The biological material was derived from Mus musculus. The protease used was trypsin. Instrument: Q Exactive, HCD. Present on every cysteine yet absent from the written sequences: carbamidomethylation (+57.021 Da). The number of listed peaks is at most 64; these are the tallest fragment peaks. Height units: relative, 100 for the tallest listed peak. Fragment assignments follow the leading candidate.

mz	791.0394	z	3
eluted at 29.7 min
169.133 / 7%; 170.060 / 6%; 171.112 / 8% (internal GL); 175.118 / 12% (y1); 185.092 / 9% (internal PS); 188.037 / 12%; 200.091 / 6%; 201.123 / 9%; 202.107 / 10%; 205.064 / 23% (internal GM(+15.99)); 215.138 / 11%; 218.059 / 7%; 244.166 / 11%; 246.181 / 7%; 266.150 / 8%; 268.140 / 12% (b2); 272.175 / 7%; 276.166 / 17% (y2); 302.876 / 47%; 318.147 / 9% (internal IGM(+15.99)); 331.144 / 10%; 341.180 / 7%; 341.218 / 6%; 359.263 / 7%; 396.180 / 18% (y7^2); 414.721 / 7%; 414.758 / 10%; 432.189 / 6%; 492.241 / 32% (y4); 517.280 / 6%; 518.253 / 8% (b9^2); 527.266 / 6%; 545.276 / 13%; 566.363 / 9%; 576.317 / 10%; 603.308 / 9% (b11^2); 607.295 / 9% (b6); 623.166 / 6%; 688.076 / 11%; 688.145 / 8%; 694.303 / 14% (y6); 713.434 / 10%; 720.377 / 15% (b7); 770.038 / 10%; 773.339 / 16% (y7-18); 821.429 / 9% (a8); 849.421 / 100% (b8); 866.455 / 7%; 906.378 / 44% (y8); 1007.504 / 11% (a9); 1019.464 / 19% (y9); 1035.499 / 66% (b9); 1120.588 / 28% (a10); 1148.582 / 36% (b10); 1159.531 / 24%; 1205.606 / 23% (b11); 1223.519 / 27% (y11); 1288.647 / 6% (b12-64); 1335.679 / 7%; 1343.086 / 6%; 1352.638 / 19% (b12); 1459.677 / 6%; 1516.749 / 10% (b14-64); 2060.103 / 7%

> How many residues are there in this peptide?
It contains 21 residues.

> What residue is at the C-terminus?
Arginine [R].

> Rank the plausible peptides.
  (-17.03)-QRPGQGLEWIGM(+15.99)IDPSDSETR: 0.99

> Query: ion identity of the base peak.
Peak m/z 849.421 -> b8: the first 8 residues (QRPGQGLE), charge 1+.